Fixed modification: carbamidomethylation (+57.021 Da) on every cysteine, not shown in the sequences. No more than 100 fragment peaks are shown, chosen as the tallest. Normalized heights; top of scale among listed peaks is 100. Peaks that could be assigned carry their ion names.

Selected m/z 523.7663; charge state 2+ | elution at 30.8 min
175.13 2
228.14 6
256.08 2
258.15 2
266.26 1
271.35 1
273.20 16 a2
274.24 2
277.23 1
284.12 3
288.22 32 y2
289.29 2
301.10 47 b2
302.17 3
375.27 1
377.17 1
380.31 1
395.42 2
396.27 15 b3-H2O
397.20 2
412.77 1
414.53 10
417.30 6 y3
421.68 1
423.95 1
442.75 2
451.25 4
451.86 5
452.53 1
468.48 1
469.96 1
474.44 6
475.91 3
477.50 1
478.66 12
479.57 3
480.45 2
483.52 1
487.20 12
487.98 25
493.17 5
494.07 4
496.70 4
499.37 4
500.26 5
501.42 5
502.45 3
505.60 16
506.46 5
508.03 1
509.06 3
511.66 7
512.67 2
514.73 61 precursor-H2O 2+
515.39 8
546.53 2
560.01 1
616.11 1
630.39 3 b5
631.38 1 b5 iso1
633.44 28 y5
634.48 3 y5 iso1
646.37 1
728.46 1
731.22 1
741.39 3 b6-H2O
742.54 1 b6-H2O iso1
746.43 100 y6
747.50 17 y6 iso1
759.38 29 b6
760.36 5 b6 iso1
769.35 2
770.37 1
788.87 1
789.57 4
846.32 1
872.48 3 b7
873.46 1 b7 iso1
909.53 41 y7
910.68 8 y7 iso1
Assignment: HYLSEELR
Match probability: 0.90
Elemental formula: C46H71N13O15 | Calculated monoisotopic mass: 1045.5193 Da | Error: -1.2 ppm | Explained intensity: 66% | Neutral mass: 1045.518 Da

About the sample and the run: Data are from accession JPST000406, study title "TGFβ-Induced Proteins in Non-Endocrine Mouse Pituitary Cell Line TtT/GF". In terms of species, the sample is from Mus musculus. Recorded for this sample: strain: TtT/GF; material: cultured cells; silac mix: vehicle (light) and SB431542 TGFβ receptor I inhibitor (heavy); fraction: fraction 6. The peptides come from proteins digested with trypsin. Instrument for these spectra: LTQ Orbitrap. Fragment tolerance: 0.5 m/z.